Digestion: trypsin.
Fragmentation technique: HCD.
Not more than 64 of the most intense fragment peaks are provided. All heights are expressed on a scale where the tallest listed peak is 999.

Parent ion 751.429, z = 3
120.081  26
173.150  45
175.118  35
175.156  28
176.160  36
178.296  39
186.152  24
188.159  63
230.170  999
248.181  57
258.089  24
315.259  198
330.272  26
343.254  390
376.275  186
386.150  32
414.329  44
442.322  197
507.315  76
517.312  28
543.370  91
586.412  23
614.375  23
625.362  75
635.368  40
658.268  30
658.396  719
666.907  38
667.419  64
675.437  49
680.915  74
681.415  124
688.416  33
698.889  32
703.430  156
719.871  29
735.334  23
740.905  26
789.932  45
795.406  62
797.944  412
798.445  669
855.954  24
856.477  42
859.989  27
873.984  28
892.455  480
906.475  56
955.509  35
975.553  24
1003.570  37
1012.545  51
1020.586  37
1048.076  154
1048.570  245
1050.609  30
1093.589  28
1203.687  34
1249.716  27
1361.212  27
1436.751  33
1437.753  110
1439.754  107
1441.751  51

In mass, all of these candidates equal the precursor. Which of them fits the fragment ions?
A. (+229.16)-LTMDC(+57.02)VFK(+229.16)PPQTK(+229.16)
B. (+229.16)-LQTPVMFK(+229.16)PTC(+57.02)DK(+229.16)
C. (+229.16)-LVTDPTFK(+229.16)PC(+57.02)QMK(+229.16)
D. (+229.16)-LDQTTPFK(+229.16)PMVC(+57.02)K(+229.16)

(+229.16)-LVTDPTFK(+229.16)PC(+57.02)QMK(+229.16), listed as C. Matched b and y ions per candidate: 3 for A, 3 for B, 16 for C and 4 for D.

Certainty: confident, 99%
Identified fragments:
120.081 immonium F
230.170 tag ion
258.089 PC(+57.02) internal
315.259 a1
343.254 b1
376.275 y1
386.150 PC(+57.02)Q internal
414.329 a2
442.322 b2
507.315 y2
543.370 b3
625.362 y6²⁺
635.368 y3
658.396 b4
680.915 b8²⁺
698.889 y7²⁺
703.430 PTFK(+229.16) internal
740.905 y8-NH3²⁺
795.406 y4
797.944 y9²⁺
798.445 y9²⁺ iso1
892.455 y5
955.509 y12²⁺
1003.570 b7
1249.716 y6